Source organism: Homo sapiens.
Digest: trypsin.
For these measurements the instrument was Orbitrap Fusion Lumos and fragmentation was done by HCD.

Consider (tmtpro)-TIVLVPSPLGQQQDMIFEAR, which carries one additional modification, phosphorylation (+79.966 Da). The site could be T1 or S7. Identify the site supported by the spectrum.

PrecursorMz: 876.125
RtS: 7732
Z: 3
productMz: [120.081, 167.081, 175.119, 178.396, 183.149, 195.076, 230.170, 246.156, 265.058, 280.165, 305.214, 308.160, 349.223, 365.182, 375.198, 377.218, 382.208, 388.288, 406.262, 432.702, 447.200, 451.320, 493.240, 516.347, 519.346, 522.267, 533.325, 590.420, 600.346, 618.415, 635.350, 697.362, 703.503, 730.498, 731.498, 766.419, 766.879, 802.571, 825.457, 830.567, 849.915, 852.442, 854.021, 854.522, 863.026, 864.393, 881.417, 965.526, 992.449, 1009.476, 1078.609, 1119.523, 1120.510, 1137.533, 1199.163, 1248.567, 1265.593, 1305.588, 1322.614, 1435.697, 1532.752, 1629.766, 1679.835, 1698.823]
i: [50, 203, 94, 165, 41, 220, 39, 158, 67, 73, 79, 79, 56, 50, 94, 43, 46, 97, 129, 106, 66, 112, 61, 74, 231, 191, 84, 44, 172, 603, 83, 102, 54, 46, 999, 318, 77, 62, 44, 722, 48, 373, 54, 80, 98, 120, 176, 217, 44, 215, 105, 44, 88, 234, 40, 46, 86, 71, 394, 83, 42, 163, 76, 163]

S7 carries the modification: (tmtpro)-TIVLVPS(ph)PLGQQQDMIFEAR. Ion evidence (b3 at 618.415, b4 at 731.498 and b5 at 830.567) fits S7, not T1.

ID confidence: high
Peak assignments: {"175.119": "y1", "246.156": "y2", "375.198": "y3", "522.267": "y4", "635.350": "y5", "881.417": "y7", "1009.476": "y8", "1137.533": "y9", "1265.593": "y10", "1322.614": "y11", "1435.697": "y12", "1532.752": "y13", "766.879": "y13^2", "406.262": "b1", "519.346": "b2", "618.415": "b3", "731.498": "b4", "830.567": "b5", "864.393": "y7-NH3", "432.702": "y7-NH3^2", "992.449": "y8-NH3", "1119.523": "y9-H2O", "1120.510": "y9-NH3", "1248.567": "y10-NH3", "1305.588": "y11-NH3", "1698.823": "y15-H3PO4", "849.915": "y15-H3PO4^2", "590.420": "a3", "703.503": "a4", "802.571": "a5", "265.058": "internal PS(ph)", "120.081": "imm(F)", "305.214": "intact tag"}